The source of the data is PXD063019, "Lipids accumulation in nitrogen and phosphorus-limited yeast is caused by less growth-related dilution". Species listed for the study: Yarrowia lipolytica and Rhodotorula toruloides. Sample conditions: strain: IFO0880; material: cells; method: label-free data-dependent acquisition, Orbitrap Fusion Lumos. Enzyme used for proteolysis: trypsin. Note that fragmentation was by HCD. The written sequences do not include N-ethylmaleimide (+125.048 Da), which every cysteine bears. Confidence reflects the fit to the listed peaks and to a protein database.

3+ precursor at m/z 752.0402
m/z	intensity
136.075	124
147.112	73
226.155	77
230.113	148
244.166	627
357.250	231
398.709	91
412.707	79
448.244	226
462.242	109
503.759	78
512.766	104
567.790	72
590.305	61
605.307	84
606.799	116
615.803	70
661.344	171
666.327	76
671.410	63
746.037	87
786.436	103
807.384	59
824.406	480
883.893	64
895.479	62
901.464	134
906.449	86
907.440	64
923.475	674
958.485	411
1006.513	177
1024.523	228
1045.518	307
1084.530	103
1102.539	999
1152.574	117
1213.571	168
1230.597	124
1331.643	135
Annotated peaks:
147.112 y1
244.166 y2
357.250 y3
671.410 y6
786.436 y7
901.464 y8
958.485 y9
1045.518 y10
1102.539 y11
1230.597 y12
615.803 y12 2+
1331.643 y13
666.327 y13 2+
590.305 b6
661.344 b7
824.406 b8
412.707 b8 2+
923.475 b9
462.242 b9 2+
1024.523 b10
512.766 b10 2+
1152.574 b11
605.307 b12 2+
226.155 y2-H2O
1084.530 y11-H2O
1213.571 y12-NH3
606.799 y12-H2O 2+
807.384 b8-NH3
906.449 b9-NH3
1006.513 b10-H2O
503.759 b10-H2O 2+
567.790 b11-H2O 2+
883.893 b18-H2O 2+
895.479 a9
746.037 parent-H2O 3+
230.113 internal-TQ
136.075 imm(Y)
Leading candidate: GPLNHAAYVTQGSGDDNSILPK [confident, 99%]
Formula: C97H152N28O34 | Error: -1.7 ppm | Share of listed intensity explained: 95% | Backbone bonds with an ion: 14 of 21 | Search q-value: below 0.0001 | Observed mass: 2253.099 Da | Stretches of unproven order: G1-A6, N17-I19